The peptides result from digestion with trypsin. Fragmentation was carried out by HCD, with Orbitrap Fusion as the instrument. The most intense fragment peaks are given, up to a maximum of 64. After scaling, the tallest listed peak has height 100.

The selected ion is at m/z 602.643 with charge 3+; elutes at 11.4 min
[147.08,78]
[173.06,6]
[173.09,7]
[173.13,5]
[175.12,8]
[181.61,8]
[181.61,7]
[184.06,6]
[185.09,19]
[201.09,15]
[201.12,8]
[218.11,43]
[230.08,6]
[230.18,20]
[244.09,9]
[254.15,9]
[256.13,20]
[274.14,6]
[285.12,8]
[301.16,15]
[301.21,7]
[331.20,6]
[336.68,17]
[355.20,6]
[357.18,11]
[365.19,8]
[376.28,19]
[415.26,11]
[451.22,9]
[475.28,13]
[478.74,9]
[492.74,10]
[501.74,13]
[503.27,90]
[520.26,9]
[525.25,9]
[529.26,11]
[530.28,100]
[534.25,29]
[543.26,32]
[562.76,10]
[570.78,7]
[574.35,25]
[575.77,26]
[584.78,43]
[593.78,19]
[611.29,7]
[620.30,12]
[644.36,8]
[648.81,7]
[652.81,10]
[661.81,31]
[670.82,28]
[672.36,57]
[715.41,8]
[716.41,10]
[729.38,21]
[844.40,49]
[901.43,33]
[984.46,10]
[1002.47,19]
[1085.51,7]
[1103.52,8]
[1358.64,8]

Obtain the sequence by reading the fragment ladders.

A neutral mass of 1804.907 Da follows from the precursor at m/z 602.643 with charge 3+.

From the C-terminus, the y series, with water plus one proton (19.018) as its origin:
y1 147.08: +128.06 = Q
y2 218.11: +71.03 = A
y3 331.20: +113.09 = L/I
Final y -> MH+: 1474.71 = a gap that this step does not resolve

Start at 1.007 (a proton) and follow the b series from the N-terminus:
b1 301.21: +300.20 = A with the terminal +229.16
b2 415.26: +114.05 = N
b3 530.28: +115.02 = D
b5 672.36: +142.08 = maybe A + A
b6 729.38: +57.02 = G
b7 844.40: +115.02 = D
b8 901.43: +57.03 = G
b9 1002.47: +101.04 = T
b10 1103.52: +101.05 = T

Across the two ladders, b 1103.52 to the complement of y 331.20: 372.20 = a gap that this step does not resolve

So far the sequence reads [TMT6plex]-AND[142.08]GDGTT[372.20]LAQ, with masses in place of the unread parts. Leu and Ile weigh the same, so both are written L.

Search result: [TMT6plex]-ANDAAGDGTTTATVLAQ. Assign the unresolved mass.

142.08: AA, 142.074 by calculation
372.20: TATV, 372.201 by calculation
Its calculated mass is 1804.901 Da, and the precursor gives 1804.907.

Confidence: high
Peaks accounted for: y1 +Q = 147.08 | y2 +A = 218.11 | y3 +L = 331.20 | b1 +[TMT6plex]-A = 301.21 | b2 +N = 415.26 | b3 +D = 530.28 | b5 +AA = 672.36 | b6 +G = 729.38 | b7 +D = 844.40 | b8 +G = 901.43 | b9 +T = 1002.47 | b10 +T = 1103.52 | y2-NH3 = 201.09 | b9-H2O = 984.46 | b10-H2O = 1085.51 | b13-H2O = 1358.64 | a5 = 644.36 | GDG internal = 230.08 | AGD internal = 244.09 | TTA-H2O internal = 256.13 | TTA internal = 274.14